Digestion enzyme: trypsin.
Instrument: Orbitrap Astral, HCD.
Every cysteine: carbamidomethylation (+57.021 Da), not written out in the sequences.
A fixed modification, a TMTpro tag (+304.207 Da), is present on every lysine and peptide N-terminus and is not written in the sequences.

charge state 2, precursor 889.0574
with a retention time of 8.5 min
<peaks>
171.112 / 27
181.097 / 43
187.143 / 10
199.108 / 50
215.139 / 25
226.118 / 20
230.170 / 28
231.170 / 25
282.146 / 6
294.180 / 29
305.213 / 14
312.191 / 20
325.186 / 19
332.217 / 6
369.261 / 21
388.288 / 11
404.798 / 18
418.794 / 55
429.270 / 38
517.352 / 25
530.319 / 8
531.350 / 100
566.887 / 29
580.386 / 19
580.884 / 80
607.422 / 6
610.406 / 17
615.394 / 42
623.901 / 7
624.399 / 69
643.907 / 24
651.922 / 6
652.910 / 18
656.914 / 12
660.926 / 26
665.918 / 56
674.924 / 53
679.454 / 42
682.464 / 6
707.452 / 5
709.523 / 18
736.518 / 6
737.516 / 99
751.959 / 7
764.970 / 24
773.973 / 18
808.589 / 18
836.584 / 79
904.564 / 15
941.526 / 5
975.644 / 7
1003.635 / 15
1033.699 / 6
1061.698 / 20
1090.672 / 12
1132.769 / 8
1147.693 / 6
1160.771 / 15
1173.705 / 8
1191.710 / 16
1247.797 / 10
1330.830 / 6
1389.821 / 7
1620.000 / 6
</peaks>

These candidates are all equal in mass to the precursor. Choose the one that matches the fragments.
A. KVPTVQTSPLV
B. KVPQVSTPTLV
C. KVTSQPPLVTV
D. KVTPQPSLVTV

Answer: B
Totals of matched b and y ions: 5 for A, 14 for B, 3 for C and 3 for D.

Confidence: 0.99
Fragment matches: 171.112 is int. TP-CO; 181.097 is int. TP-H2O; 187.143 is int. TL-CO; 199.108 is int. TP; 215.139 is int. TL; 226.118 is int. PQ; 231.170 is y2; 294.180 is int. PTL-H2O; 305.213 is tag ion; 312.191 is int. PTL; 325.186 is int. VPQ; 332.217 is y3; 429.270 is y4; 530.319 is y5; 580.884 is b5++; 615.394 is b6-H2O++; 624.399 is b6++; 665.918 is b7-H2O++; 674.924 is b7++; 709.523 is a1; 737.516 is b1; 764.970 is b9-H2O++; 773.973 is b9++; 808.589 is a2; 836.584 is b2; 941.526 is y9; 1033.699 is a4; 1061.698 is b4; 1132.769 is a5; 1160.771 is b5; 1247.797 is b6; 1330.830 is b7-H2O